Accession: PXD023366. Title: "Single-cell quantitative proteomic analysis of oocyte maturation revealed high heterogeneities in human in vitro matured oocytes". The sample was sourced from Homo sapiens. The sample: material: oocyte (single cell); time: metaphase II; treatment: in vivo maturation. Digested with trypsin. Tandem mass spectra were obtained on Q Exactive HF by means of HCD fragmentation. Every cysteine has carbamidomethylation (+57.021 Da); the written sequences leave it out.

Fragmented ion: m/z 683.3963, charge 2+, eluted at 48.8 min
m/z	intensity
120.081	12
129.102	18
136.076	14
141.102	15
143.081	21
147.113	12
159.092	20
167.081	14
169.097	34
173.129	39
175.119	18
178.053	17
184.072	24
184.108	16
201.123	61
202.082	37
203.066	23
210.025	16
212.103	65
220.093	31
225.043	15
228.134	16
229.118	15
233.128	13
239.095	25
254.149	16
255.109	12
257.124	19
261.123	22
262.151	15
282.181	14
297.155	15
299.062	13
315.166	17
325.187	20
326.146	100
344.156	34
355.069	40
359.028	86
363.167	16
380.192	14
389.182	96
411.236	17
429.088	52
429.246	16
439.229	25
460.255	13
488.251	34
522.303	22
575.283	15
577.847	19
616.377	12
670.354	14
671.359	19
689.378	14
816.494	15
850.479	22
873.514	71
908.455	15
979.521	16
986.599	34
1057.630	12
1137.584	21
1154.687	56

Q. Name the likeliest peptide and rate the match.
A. PNPAIGSITQLVR
Confidence: high, 99%
Other possibilities: n/a

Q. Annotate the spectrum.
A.
* 175.119 = y1
* 184.108 = a2
* 212.103 = b2
* 282.181 = int. PAI
* 363.167 = b4-NH3
* 380.192 = b4
* 577.847 = y11++
* 616.377 = y5
* 816.494 = y7
* 873.514 = y8
* 979.521 = b10
* 986.599 = y9
* 1057.630 = y10
* 1154.687 = y11

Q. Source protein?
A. NACHT, LRR and PYD domains-containing protein 9 (NLRP9, Q7RTR0), residues 466 to 478.

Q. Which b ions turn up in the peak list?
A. b2, b4 and b10.

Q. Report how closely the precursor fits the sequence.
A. +0.3 ppm, based on a calculated m/z of 683.3961.

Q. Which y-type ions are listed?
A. y1, y5, y7, y8, y9, y10 and y11.